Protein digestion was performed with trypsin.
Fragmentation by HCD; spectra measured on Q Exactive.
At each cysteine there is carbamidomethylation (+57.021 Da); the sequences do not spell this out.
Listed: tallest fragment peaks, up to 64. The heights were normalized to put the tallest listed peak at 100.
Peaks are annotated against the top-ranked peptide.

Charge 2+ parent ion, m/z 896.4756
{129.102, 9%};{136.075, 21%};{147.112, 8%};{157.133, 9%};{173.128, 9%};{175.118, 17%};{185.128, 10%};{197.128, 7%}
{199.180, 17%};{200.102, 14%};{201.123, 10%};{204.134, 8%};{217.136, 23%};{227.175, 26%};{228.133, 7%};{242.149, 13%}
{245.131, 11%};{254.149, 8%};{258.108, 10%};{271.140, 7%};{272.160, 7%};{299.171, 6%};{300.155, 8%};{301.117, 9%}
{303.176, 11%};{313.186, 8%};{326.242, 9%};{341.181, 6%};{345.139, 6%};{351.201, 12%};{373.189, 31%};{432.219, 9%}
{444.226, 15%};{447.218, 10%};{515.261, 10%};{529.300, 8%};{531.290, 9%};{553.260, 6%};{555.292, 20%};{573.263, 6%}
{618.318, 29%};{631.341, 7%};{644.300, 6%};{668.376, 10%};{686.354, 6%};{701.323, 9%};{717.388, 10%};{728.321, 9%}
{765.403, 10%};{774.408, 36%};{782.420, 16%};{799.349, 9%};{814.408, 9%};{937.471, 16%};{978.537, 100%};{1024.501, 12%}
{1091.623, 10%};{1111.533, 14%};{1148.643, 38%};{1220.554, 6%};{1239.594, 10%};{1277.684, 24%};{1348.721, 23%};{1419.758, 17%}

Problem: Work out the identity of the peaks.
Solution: 129.102 -> y1-H2O; 147.112 -> y1; 197.128 -> internal-PV; 200.102 -> internal-QA; 204.134 -> y2; 217.136 -> a2; 228.133 -> internal-NL; 242.149 -> internal-LQ; 245.131 -> b2; 258.108 -> internal-AEG; 271.140 -> internal-QAA; 300.155 -> internal-EGL; 313.186 -> internal-LQA; 351.201 -> y3; 373.189 -> b3; 444.226 -> b4; 515.261 -> b5; 555.292 -> y5; 644.300 -> b6; 668.376 -> y6; 701.323 -> b7; 774.408 -> y15²⁺; 782.420 -> y7; 814.408 -> b8; 978.537 -> y9; 1091.623 -> y10; 1148.643 -> y11; 1277.684 -> y12; 1348.721 -> y13; 1419.758 -> y14

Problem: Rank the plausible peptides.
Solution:
- MLQAAEGLPVNLGFFGK (confidence 99%)